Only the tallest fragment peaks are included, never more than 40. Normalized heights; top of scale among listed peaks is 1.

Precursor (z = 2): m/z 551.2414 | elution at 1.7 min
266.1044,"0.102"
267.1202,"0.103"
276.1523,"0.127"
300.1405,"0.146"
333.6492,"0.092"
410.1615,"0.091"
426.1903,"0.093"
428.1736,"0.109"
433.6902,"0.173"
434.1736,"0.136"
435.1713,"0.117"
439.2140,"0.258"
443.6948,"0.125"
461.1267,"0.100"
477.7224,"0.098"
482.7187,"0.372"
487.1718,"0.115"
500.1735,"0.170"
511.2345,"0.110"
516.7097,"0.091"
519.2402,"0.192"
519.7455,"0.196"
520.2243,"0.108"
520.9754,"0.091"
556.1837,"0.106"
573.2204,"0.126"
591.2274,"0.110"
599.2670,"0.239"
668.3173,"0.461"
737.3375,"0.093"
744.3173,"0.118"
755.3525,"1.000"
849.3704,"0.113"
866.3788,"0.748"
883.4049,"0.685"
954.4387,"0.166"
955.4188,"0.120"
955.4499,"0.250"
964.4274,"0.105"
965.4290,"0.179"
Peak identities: 276.1523 y2; 439.2140 y3; 755.3525 y5; 883.4049 y6; 737.3375 y5-H2O; 866.3788 y6-NH3; 433.6902 y6-NH3++
Top hit: SMQRC(cam)YEK [0.95]
Theoretical neutral mass: 1100.4743 Da
Matched intensity: 39%
Bond coverage: 4 of 7
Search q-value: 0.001
Order taken from the database: S1-M2, R4-C5, E7-K8

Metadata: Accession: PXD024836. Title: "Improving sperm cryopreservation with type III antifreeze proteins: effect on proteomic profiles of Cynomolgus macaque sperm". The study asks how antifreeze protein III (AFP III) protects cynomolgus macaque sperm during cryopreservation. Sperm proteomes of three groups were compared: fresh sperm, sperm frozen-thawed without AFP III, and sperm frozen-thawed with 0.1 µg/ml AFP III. The sample: organism: Macaca fascicularis; material: sperm. Cleaved with trypsin. Run on timsTOF Pro.